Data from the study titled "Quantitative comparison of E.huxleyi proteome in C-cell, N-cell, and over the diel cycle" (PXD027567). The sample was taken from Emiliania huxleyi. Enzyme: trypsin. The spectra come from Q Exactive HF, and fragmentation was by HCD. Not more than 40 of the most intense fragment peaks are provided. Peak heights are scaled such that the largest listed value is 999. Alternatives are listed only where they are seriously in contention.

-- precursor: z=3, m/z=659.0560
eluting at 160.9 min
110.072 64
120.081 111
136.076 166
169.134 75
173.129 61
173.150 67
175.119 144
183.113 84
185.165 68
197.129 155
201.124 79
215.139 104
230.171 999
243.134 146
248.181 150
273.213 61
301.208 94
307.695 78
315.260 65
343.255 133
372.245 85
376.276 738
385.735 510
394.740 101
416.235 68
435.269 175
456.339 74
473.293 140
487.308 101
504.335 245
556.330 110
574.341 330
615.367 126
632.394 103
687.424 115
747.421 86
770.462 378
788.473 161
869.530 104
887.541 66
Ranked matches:
1) (+229.16)-AATTLTVLEVDQQK(+229.16), probability 99%
Molecular formula: C81[13C]8H153N19[15N]2O28 | Protein: Cyclic nucleotide-binding domain-containing protein (EMIHUDRAFT_450168, R1EKF4) | Taxon: Emiliania huxleyi
Peak identities:
230.171 → cleaved tag
376.276 → y1
770.462 → b6-H2O
574.341 → b4
504.335 → y2
788.473 → b6
197.129 → internal TL-H2O
243.134 → internal LE
473.293 → b3
615.367 → y3-NH3
687.424 → b5
556.330 → b4-H2O
869.530 → b7-H2O
215.139 → internal TL
632.394 → y3
487.308 → y2-NH3
301.208 → b1
747.421 → y4
372.245 → b2
183.113 → internal TV-H2O
201.124 → internal TV
887.541 → b7
173.129 → internal TV-CO
273.213 → a1